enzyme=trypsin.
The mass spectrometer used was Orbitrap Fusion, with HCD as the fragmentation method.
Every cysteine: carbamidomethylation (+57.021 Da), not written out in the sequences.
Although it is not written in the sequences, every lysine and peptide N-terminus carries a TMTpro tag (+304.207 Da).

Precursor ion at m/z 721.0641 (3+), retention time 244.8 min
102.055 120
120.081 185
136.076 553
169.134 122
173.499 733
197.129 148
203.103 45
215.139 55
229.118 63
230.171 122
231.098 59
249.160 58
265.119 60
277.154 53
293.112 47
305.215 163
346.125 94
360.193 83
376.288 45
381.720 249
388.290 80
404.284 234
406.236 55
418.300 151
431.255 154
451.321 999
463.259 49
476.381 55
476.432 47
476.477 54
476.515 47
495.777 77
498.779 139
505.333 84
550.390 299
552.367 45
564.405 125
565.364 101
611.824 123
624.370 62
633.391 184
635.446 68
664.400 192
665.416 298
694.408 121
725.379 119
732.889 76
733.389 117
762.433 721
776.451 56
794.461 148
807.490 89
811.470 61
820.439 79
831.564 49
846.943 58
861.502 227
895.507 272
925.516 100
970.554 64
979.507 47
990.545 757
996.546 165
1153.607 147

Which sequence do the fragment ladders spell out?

The precursor ion at m/z 721.0641 carries charge 3+, so its neutral mass is 2160.170 Da.

y ions read from the C-terminal end; the starting point is water plus a proton (19.018):
y1 451.321: +432.303 = K(+304.21)
y2 550.390: +99.069 = V
y3 665.416: +115.026 = D
y4 794.461: +129.045 = E
y5 895.507: +101.046 = T
The gap from the last y ion to the whole peptide (MH+) is 1265.67, which corresponds to a gap that this step does not resolve

Take a proton (1.007) as the start and read the b series from the N-terminus:
b1 418.300: +417.293 = L/I with the terminal +304.21
b2 505.333: +87.033 = S
b3 633.391: +128.058 = Q
b4 762.433: +129.042 = E
b5 861.502: +99.069 = V
b6 990.545: +129.043 = E
b7 1153.607: +163.062 = Y

From b 1153.607, y 895.507 and the neutral mass: 113.07 = L/I

The assignment is LSQEVEYLTEDVK, and calculation gives its mass as 2160.181 Da. The steps do not tell L from I, so the letters chosen there are not shown by the ladders.

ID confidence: 0.90
Peak identities: 102.06 is immonium E, 136.08 is immonium Y, 197.13 is int(LT-18), 203.10 is int(TE-28), 215.14 is int(LT), 229.12 is int(EV), 231.10 is int(TE), 249.16 is int(YL-28), 265.12 is int(EY-28), 277.15 is int(YL), 293.11 is int(EY), 305.22 is intact tag, 346.13 is int(TED), 418.30 is b(1), 451.32 is y(1), 505.33 is b(2), 550.39 is y(2), 633.39 is b(3), 665.42 is y(3), 762.43 is b(4), 776.45 is y(4)-18, 794.46 is y(4), 861.50 is b(5), 895.51 is y(5), 990.55 is b(6), 1153.61 is b(7)